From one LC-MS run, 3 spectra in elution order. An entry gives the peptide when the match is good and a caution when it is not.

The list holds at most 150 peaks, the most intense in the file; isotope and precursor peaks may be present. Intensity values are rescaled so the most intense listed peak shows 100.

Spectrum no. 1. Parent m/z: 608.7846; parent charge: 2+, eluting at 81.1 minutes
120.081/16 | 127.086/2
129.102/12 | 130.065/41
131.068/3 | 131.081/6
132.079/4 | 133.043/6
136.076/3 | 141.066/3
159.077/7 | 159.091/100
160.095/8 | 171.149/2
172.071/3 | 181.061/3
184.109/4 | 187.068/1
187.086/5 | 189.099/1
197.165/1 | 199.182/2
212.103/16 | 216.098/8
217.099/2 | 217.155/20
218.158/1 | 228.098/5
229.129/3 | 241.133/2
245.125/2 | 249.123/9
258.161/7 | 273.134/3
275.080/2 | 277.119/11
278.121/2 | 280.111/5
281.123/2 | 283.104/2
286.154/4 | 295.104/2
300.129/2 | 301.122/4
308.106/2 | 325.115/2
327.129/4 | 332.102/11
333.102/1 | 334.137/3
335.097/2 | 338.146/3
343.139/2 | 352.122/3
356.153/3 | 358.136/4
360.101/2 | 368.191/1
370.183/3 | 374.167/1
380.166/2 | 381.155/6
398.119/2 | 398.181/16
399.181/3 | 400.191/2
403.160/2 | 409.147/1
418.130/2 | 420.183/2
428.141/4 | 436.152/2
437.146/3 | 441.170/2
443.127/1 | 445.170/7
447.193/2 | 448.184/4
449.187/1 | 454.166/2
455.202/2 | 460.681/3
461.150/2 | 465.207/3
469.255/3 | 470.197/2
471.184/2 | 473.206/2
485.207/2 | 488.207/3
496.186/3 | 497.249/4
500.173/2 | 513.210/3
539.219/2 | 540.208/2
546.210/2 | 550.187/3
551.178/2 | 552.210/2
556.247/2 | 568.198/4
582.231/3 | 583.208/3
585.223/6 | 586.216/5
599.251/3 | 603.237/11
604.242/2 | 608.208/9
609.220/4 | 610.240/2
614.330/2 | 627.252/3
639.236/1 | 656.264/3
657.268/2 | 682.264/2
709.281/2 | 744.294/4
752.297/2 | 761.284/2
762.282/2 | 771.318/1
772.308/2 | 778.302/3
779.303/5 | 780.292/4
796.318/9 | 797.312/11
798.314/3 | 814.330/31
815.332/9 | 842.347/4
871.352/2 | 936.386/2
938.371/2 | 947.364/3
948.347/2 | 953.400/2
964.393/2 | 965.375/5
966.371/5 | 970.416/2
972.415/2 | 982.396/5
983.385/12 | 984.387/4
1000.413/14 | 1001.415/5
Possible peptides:
  GTSQNDPNWVV (firm)
Matched peaks: a2 at 131.081, b2-H2O at 141.066, b2 at 159.077, imm W at 159.091, imm W isotope at 160.095, int PN-CO at 184.109, int PN at 212.103, int SQ at 216.098, y2 at 217.155, y2 isotope at 218.158, b3-H2O at 228.098, int WV-CO at 258.161, int WV at 286.154, int NDP at 327.129, b4-H2O at 356.153, int QND at 358.136, b4 at 374.167, int PNW at 398.181, int PNW isotope at 399.181, int NDPN at 441.170, int SQND at 445.170, b5-H2O at 470.197, b5-NH3 at 471.184, b5 at 488.207, int PNWV at 497.249, int DPNW at 513.210, b6-H2O at 585.223, b6-NH3 at 586.216, b6 at 603.237, b6 isotope at 604.242, y5 at 614.330, b8-H2O at 796.318, b8-NH3 at 797.312, b8-NH3 isotope at 798.314, b8 at 814.330, b8 isotope at 815.332, a9 at 972.415, b9-H2O at 982.396, b9-NH3 at 983.385, b9-NH3 isotope at 984.387, b9 at 1000.413, b9 isotope at 1001.415

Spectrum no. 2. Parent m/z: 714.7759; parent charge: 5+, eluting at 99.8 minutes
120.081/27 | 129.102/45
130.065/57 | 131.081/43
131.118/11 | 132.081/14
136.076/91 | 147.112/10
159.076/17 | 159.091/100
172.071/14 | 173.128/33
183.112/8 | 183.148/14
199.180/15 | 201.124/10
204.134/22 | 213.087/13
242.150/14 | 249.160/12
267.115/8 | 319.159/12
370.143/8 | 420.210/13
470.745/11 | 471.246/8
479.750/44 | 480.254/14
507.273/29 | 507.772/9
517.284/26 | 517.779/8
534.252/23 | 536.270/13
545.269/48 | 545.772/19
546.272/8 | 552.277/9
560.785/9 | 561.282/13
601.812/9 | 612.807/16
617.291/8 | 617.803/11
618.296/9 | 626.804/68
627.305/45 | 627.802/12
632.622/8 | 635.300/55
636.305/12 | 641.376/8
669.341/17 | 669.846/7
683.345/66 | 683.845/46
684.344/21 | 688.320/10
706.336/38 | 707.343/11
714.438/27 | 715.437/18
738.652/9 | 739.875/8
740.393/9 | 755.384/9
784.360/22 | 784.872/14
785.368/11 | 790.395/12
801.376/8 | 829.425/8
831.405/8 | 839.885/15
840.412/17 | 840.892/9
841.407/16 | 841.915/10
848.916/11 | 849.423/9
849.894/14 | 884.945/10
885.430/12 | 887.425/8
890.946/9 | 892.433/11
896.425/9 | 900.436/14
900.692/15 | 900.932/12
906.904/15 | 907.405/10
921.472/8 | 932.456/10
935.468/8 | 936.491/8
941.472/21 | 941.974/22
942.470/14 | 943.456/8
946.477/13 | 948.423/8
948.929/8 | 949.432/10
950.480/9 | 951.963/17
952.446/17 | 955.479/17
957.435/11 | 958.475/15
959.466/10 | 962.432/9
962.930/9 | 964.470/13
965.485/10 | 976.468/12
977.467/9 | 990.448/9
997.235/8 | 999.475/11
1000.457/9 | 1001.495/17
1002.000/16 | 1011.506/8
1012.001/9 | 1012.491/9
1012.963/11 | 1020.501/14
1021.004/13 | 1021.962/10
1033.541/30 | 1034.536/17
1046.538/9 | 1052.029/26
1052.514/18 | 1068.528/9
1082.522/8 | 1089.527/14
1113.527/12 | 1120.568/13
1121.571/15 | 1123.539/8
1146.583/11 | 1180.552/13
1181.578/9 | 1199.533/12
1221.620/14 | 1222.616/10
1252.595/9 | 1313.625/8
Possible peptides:
  SATVILHSGSDMVQAERSGIPIVTSPYQIHFTK (tentative)
Matched peaks: imm F at 120.081, y1-H2O at 129.102, a2 at 131.081, imm Y at 136.076, y1 at 147.112, b2 at 159.076, y9-NH3++ at 552.277, y9++ at 560.785, y7 at 936.491, b20-H2O++ at 1011.506, b20-H2O++ isotope at 1012.001, b20++ at 1020.501, b20++ isotope at 1021.004, y8 at 1033.541, y8 isotope at 1034.536, b11 at 1068.528, y9 at 1120.568, y9 isotope at 1121.571, y10 at 1221.620, y10 isotope at 1222.616

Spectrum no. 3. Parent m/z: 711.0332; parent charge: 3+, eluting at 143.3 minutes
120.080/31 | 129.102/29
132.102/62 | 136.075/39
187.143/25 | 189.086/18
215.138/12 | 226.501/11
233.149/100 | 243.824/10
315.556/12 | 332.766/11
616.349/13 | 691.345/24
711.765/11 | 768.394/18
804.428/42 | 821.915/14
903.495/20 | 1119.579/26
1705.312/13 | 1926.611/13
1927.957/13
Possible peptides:
  STKLTC[Carbamidomethyl]LVTDLTTYDSVTI (good)
Matched peaks: y1 at 132.102, imm Y at 136.075, b2 at 189.086, y2-H2O at 215.138, y2 at 233.149, b6 at 691.345, b7 at 804.428, b8 at 903.495, b10 at 1119.579

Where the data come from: Biological source: Homo sapiens. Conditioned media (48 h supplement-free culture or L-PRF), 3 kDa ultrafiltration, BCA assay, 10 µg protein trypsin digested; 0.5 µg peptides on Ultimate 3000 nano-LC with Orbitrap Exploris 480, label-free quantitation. Sample conditions: material: L-PRF conditioned medium; extract: conditioned medium, 3 kDa ultrafiltration. The enzyme used for digestion was trypsin. Fragmented by HCD.